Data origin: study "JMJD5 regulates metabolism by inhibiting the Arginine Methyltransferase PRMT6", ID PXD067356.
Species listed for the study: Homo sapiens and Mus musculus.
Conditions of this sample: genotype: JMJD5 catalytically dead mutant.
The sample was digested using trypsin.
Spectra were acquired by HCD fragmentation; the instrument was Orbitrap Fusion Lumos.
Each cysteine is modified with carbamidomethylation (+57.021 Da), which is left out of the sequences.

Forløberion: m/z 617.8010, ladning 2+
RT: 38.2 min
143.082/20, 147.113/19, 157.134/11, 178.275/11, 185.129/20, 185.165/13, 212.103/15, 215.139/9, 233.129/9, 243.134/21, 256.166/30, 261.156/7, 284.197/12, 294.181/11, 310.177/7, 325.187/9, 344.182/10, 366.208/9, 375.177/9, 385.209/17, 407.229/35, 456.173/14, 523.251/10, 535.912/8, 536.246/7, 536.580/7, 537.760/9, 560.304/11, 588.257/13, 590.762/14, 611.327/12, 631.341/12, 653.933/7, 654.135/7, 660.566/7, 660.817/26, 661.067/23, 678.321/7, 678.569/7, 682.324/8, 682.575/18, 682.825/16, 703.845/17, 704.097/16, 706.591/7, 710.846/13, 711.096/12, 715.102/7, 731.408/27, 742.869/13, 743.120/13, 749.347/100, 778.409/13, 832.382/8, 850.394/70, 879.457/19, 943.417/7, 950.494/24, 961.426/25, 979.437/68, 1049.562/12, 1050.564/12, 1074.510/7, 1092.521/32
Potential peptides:
1) (carb)-VIETPENDFK - strong, 85%
Modifications: carbamylation on the N-terminus
Calculated mass: 1233.5877 Da
Precursor error: -0.2 ppm
Matched intensity: 46%
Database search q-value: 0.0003
Protein match: Nuclear speckle splicing regulatory protein 1 (NSRP1, Q9H0G5)
Stretches of unproven order: P5-E6, N7-D8
Peaks accounted for: [(147.113, "y1"), (294.181, "y2"), (523.251, "y4"), (749.347, "y6"), (375.177, "y6^2+"), (850.394, "y7"), (979.437, "y8"), (1092.521, "y9"), (143.082, "b1"), (256.166, "b2"), (385.209, "b3"), (832.382, "y7-H2O"), (961.426, "y8-H2O"), (1074.510, "y9-H2O"), (537.760, "y9-H2O^2+"), (215.139, "internal IE-CO"), (243.134, "internal IE"), (344.182, "internal IET"), (456.173, "internal PEND")]